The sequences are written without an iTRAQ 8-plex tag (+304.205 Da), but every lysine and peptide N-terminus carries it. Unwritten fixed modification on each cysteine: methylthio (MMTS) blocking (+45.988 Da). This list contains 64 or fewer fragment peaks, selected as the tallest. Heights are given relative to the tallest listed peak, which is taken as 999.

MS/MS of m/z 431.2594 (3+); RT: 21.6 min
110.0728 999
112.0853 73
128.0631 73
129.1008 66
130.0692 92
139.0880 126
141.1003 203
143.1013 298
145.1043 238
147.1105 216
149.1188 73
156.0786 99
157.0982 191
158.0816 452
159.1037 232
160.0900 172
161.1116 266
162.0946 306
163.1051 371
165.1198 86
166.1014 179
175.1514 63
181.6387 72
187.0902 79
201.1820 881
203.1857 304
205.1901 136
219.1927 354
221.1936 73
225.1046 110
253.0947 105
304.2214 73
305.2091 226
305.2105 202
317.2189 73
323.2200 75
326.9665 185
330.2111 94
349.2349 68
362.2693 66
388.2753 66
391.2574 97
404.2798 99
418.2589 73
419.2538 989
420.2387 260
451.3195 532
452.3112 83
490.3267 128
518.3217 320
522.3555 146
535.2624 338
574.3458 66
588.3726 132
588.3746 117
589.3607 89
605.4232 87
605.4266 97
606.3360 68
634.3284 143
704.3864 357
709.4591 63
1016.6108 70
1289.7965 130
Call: VAGGLLGSGTR [possible, 50%]
Assigned peaks:
m/z 404.28: b1
m/z 589.36: b4
m/z 1016.61: b9
m/z 112.09: immonium R-NH3
m/z 305.21: tag ion

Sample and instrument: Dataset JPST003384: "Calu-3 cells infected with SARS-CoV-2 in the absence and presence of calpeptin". organism=Homo sapiens. Cell lysate proteins digested and fractionated (apparently cation exchange, CEX fractions); 85 min LC gradient on a TripleTOF 5600. Recorded for this sample: strain: Calu-3; material: cells. Protein digestion was performed with trypsin. Recorded on TripleTOF 5600.